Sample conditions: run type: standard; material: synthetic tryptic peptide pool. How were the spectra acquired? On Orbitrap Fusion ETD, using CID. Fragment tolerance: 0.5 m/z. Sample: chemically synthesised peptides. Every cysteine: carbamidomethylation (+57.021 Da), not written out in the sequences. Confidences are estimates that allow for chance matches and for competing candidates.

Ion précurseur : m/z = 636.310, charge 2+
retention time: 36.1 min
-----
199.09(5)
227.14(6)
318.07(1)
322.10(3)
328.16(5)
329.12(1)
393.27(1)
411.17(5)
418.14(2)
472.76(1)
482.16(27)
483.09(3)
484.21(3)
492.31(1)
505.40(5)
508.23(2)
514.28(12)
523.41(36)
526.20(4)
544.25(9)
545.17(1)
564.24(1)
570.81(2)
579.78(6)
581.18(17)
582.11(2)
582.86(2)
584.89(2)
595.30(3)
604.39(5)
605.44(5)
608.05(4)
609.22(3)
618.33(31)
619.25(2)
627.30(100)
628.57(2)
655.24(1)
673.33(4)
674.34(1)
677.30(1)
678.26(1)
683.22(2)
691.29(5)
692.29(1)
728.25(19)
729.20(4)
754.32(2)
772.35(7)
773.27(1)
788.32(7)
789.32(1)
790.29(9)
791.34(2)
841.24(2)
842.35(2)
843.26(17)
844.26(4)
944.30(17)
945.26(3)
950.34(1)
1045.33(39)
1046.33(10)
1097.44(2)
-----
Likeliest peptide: LLTTDFVCM[Oxidation]R (0.99)
Calculated monoisotopic mass: 1270.6050 Da
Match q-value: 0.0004
Observed mass: 1270.605 Da
Peptide ends: one end was not made by the enzyme
Identified fragments:
ion	m/z
a2	199.09
b2	227.14
y2	322.10
b3	328.16
b4-H2O	411.17
y3	482.16
y3 isotope	483.09
y8-H2O²⁺	514.28
y8²⁺	523.41
b5-H2O	526.20
b5	544.25
b5 isotope	545.17
y9²⁺	579.78
y4	581.18
y4 isotope	582.11
precursor-H2O²⁺	627.30
b6-H2O	673.33
b6-H2O isotope	674.34
b6	691.29
b6 isotope	692.29
y5	728.25
y5 isotope	729.20
b7-H2O	772.35
b7-H2O isotope	773.27
b7	790.29
b7 isotope	791.34
y6	843.26
y6 isotope	844.26
y7	944.30
y7 isotope	945.26
y8	1045.33
y8 isotope	1046.33
b9	1097.44